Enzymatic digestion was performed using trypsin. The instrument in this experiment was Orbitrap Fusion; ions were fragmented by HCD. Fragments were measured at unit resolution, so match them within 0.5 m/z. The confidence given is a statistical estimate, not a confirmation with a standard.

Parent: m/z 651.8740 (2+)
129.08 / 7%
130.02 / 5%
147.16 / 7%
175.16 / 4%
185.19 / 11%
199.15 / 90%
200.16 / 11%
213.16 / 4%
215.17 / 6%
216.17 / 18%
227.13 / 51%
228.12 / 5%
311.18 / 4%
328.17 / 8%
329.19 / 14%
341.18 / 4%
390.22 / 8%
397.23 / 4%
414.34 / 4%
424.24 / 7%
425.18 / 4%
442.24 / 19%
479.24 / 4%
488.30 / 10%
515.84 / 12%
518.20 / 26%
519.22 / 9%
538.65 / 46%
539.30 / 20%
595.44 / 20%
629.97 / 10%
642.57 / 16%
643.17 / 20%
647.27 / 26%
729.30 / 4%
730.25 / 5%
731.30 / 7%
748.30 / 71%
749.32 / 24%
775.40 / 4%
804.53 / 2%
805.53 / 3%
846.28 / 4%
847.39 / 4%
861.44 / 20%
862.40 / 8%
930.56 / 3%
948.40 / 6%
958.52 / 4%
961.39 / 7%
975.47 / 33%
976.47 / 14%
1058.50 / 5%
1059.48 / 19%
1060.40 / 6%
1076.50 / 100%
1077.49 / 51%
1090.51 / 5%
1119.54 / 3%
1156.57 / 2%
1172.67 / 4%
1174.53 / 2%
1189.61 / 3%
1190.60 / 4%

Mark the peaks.
147.16	y1
390.22	y3
518.20	y5
647.27	y6
748.30	y7
861.44	y8
975.47	y9
488.30	y9++
1076.50	y10
538.65	y10++
1189.61	y11
595.44	y11++
227.13	b2
328.17	b3
442.24	b4
1156.57	b11
129.08	y1-H2O
730.25	y7-H2O
731.30	y7-NH3
958.52	y9-NH3
479.24	y9-H2O++
1058.50	y10-H2O
1059.48	y10-NH3
1172.67	y11-NH3
311.18	b3-NH3
424.24	b4-H2O
199.15	a2
414.34	a4
642.57	p-H2O++
519.22	y5 isotope
749.32	y7 isotope
862.40	y8 isotope
976.47	y9 isotope
1060.40	y10-NH3 isotope
1077.49	y10 isotope

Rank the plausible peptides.
IITNLTEGASRK
Confidence in the match: firm

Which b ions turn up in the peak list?
b2, b3, b4 and b11.

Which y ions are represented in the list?
y1, y3, y5, y6, y7, y8, y9, y10 and y11.

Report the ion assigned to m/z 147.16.
That peak, m/z 147.16, is y1: the last residue (K), charge 1+.

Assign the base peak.
m/z 1076.50 is assigned as y10, that is, the last 10 residues (TNLTEGASRK), charge 1+.